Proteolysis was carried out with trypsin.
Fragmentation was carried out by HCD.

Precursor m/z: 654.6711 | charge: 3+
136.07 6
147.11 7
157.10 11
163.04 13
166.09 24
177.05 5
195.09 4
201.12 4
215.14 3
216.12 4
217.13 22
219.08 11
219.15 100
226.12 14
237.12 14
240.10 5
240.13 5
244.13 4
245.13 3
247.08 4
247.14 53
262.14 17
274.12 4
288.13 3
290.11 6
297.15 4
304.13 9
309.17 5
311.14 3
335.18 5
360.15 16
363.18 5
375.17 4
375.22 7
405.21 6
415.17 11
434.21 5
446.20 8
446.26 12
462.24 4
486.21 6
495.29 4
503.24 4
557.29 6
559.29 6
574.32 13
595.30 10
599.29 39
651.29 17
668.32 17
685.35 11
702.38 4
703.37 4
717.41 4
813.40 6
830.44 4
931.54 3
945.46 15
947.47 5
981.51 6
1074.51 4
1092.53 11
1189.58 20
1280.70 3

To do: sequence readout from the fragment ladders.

Neutral precursor mass: 1960.991 Da, from m/z 654.6711 at charge 3+.

y-ion ladder, read starting at the C-terminus, from H2O plus a proton (19.018):
y1 147.11: +128.09 = K
y2 262.14: +115.03 = D
y3 375.22: +113.08 = L/I
y4 446.26: +71.04 = A
y5 574.32: +128.06 = Q
y6 702.38: +128.06 = Q
y7 830.44: +128.06 = Q
y8 945.46: +115.02 = D
y9 1092.53: +147.07 = F
y10 1189.58: +97.05 = P
Spacing between the final y ion and MH+: 772.42 = a gap (residues unknown)

Stepping through the b ions from the N-terminus, beginning from a proton (1.007):
b ion 157.10: +156.09 = a mass that would fit R, or G + V
b ion 304.13: +147.03 = M(+15.99)
b ion 375.17: +71.04 = A
b ion 446.20: +71.03 = A
b ion 559.29: +113.09 = L/I

From b 559.29, y 1189.58 and the neutral mass: 214.14 = a mass that would fit L/I + T

From these steps alone: [156.09]M(ox)AAL[214.14]PFDQQQALDK. Each L may be isoleucine.

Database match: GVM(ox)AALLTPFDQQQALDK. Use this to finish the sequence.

Gap 156.09 -> GV (156.090)
Gap 214.14 -> LT (214.132)
Its calculated mass is 1960.993 Da, and the precursor gives 1960.991.

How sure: 0.99
Matched peaks: 147.11 is y1 | 157.10 is b2 | 240.13 is b3-CH4SO | 244.13 is y2-H2O | 262.14 is y2 | 290.11 is int M(ox)AA | 304.13 is b3 | 360.15 is int PFD | 375.17 is b4 | 375.22 is y3 | 446.20 is b5 | 446.26 is y4 | 495.29 is b6-CH4SO | 557.29 is y5-NH3 | 559.29 is b6 | 574.32 is y5 | 595.30 is y10++ | 685.35 is y6-NH3 | 702.38 is y6 | 813.40 is y7-NH3 | 830.44 is y7 | 945.46 is y8 | 1074.51 is y9-H2O | 1092.53 is y9 | 1189.58 is y10